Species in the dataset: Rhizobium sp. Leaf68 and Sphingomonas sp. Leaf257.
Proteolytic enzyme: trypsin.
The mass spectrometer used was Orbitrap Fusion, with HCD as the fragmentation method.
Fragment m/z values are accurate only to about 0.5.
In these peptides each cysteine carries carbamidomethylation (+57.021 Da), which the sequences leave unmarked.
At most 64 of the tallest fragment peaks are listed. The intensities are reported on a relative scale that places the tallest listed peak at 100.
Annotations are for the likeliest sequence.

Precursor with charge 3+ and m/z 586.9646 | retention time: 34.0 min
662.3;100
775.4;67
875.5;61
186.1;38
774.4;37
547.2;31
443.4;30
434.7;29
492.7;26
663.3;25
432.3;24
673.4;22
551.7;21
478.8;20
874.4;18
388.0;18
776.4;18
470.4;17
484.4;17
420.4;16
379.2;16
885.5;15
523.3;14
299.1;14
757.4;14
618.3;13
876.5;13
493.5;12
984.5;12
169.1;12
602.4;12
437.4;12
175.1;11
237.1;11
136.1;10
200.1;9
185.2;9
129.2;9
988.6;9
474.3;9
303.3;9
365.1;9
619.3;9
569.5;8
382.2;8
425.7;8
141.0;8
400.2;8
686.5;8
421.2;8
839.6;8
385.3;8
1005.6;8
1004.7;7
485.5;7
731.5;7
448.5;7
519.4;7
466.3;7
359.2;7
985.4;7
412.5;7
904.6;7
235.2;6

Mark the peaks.
mz,ion
175.1,y1
303.3,y3
432.3,y4
547.2,y5
662.3,y6
775.4,y7
874.4,y8
523.3,b5
686.5,b6
757.4,b7
379.2,b7^2
885.5,b8
984.5,b9
382.2,a4
443.4,b8^2 or b12^3
492.7,b9^2 or y9-H2O^2
136.1,Imm-Y
663.3,y6 iso1
776.4,y7 iso1

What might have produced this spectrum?
- SGKHIYAQVIDDEAGR (high, 99%)

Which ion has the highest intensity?
For m/z 662.3, the assignment is y6: the last 6 residues (DDEAGR), charge 1+.

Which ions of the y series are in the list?
y1, y3, y4, y5, y6, y7 and y8.

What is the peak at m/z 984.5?
Peak m/z 984.5 -> b9: the first 9 residues (SGKHIYAQV), charge 1+.